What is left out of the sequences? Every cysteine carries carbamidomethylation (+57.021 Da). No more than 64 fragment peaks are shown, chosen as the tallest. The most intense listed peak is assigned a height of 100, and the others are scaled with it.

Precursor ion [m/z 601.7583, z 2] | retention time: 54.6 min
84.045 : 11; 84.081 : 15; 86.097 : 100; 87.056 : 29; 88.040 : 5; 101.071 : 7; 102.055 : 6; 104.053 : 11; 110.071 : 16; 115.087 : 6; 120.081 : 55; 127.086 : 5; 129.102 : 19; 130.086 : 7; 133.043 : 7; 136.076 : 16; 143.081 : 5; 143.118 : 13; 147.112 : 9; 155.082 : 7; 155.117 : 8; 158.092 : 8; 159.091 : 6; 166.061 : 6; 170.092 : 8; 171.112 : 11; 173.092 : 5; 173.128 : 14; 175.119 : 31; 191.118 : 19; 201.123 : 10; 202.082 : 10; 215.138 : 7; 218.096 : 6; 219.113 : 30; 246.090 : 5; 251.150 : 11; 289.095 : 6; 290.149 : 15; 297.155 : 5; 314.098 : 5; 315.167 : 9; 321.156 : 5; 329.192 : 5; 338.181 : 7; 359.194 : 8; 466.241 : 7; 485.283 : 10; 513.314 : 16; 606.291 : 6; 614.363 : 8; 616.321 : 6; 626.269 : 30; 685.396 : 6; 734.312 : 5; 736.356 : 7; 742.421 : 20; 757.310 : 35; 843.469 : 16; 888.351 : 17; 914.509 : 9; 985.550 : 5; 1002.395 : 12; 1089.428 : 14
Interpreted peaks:
* 175.12 = y1 +R
* 338.18 = y2 +Y
* 466.24 = y3 +Q
* 626.27 = y4 +C
* 757.31 = y5 +M
* 888.35 = y6 +M
* 1002.40 = y7 +N
* 1089.43 = y8 +S
* 201.12 = b2 +LS
* 315.17 = b3 +N
* 158.09 = y1-NH3
* 321.16 = y2-NH3
* 297.16 = b3-H2O
* 173.13 = a2
* 84.05 = immonium Q-NH3
* 86.10 = immonium L/I
* 87.06 = immonium N
* 101.07 = immonium Q
* 104.05 = immonium M
* 133.04 = immonium C(cam)
* 136.08 = immonium Y
Best candidate: LSNMMCQYR
Estimated confidence: 0.99
Also possible: nothing close
Mods: only the fixed ones | Chemical formula: C48H79N15O15S3 | Matched intensity: 46% | Backbone bonds with an ion: 8 of 8 | From protein: Proteasome subunit beta type-8 (PSMB8, P28062) | Location: 155-163

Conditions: The sample under study is from Homo sapiens. Conditions of this sample: material: colon mucosa biopsy (sigmoid); clinical group: ulcerative colitis (non-inflamed tissue); method: nanoLC C18, Q Exactive Plus, positive DDA, label-free. Frag. method: HCD.